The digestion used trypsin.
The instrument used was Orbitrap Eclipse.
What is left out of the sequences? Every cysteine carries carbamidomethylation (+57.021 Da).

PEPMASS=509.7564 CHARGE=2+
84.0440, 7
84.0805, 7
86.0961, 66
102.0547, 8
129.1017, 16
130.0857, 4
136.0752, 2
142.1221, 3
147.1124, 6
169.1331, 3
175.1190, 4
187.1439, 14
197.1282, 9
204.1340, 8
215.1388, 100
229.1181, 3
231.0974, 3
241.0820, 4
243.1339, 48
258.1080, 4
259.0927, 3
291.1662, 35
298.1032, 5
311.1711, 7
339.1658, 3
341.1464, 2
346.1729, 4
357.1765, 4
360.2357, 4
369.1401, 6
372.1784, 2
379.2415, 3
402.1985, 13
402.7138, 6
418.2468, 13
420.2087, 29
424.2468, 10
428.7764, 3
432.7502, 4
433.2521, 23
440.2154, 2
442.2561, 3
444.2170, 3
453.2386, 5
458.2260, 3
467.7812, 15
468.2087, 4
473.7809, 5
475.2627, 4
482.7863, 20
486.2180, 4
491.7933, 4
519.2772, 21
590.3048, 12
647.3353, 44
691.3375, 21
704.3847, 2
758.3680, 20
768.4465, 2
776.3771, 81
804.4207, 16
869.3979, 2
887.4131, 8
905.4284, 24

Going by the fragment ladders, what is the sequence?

The precursor ion at m/z 509.7564 carries charge 2+, so its neutral mass is 1017.498 Da.

The y ladder begins at 19.018 (water plus a proton) and is read from the C-terminus:
y1 147.1124: +128.0946 = K
y2 204.1340: +57.0216 = G
y3 291.1662: +87.0322 = S
y4 420.2087: +129.0425 = E
y5 519.2772: +99.0685 = V
y 647.3353: +128.0581 = maybe Q, or A + G; order not shown
y 776.3771: +129.0418 = E
y 905.4284: +129.0513 = E
Step from the last y ion to MH+: 113.08 = L/I

The b series is read from the N-terminus and starts from a proton (1.007):
b2 243.1339: +242.1266 = maybe E + L/I, or K + N; order not shown
b3 372.1784: +129.0445 = E

What the steps support is LEE<128.0581>VESGK; they leave the rest open. Any L could be I.

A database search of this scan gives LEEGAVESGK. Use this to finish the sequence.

GA accounts for the 128.0581 gap (calc. 128.059).
The whole peptide comes to 1017.498 Da, against 1017.498 measured.

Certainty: 0.99
Fragment assignments: y(1) at 147.1124, y(2) at 204.1340, y(3) at 291.1662, y(4) at 420.2087, y(5) at 519.2772, y(7) at 647.3353, y(8) at 776.3771, y(9) at 905.4284, b(2) at 243.1339, b(3) at 372.1784, y(1)-H2O at 129.1017, y(1)-NH3 at 130.0857, y(4)-H2O at 402.1985, y(8)-H2O at 758.3680, y(9)-H2O at 887.4131, a(2) at 215.1388, internal VE at 229.1181, internal EE-CO at 231.0974, internal EE-H2O at 241.0820, internal EGA at 258.1080, internal EE at 259.0927, internal EGAV at 357.1765, E-H2O immonium at 84.0440, K-NH3 immonium at 84.0805, L/I immonium at 86.0961, E immonium at 102.0547